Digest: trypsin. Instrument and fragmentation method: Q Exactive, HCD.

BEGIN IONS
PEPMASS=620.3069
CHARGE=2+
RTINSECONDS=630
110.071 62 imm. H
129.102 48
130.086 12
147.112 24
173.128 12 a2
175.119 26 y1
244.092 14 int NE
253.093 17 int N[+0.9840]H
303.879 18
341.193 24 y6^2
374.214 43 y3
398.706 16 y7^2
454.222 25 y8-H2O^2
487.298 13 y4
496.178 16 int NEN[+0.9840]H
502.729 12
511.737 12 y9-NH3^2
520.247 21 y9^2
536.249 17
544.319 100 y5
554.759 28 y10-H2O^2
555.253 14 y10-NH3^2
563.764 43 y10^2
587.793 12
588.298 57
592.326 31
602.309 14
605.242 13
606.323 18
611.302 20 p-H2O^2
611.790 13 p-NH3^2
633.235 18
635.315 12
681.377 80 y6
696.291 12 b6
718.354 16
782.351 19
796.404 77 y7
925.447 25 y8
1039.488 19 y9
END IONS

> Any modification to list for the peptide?
Yes: deamidation on N5.

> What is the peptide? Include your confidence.
LSNEN[+0.9840]HGIAQR
Conf.: very high

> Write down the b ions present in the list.
b6.

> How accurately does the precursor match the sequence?
The expected m/z is 620.3075, making the error -0.9 ppm.